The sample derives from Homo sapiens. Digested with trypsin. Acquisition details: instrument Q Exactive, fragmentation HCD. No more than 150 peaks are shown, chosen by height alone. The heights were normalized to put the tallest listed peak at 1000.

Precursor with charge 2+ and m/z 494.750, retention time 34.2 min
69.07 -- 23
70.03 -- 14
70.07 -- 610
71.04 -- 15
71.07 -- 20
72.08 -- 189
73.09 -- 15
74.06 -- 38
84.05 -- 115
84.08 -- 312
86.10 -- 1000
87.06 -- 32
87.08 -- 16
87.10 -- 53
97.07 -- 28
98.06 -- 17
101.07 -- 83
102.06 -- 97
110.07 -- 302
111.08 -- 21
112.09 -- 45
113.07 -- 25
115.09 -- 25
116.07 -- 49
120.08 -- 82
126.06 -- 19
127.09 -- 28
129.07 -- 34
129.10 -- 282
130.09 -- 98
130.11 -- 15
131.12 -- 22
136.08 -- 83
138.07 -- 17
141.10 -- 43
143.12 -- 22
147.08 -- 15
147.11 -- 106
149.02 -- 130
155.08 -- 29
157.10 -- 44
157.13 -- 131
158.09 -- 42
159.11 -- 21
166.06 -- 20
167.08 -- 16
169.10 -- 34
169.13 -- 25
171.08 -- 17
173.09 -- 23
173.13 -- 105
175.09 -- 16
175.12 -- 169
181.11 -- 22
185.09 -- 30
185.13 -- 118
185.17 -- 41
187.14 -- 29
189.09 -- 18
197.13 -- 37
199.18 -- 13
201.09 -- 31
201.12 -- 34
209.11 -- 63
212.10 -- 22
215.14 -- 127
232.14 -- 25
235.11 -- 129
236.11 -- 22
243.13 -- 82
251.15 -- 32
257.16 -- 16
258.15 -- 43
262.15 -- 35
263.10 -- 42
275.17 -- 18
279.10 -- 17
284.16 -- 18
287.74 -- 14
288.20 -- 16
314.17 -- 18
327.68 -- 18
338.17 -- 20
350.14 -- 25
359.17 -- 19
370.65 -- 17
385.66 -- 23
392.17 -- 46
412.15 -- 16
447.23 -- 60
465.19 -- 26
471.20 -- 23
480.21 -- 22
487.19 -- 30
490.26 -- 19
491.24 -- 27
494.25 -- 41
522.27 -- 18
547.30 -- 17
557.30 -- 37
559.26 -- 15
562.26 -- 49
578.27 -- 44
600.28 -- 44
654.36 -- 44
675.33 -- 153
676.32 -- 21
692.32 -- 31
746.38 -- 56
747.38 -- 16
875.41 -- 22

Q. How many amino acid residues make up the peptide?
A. A total of 9 residues.

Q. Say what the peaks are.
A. 70.07 (P immonium), 71.07 (P immonium+i), 72.08 (V immonium), 73.09 (V immonium+i), 84.05 (E-18 immonium), 86.10 (L/I immonium), 87.10 (L/I immonium+i), 102.06 (E immonium), 112.09 (R-17 immonium), 157.13 (a2), 158.09 (y1-17), 175.12 (y1), 185.13 (b2), 232.14 (y2), 314.17 (b3), 338.17 (y6^2), 392.17 (y3), 491.24 (y4), 578.27 (y5), 675.33 (y6), 676.32 (y6+i), 875.41 (y8)

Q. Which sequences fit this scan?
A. IAEPSVC[Carbamidomethyl]GR (0.99)

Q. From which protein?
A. DNA replication licensing factor MCM4 (MCM4, P33991), residues 322 to 330.

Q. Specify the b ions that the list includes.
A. b2 and b3.

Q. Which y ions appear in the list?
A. y1, y2, y3, y4, y5, y6 and y8.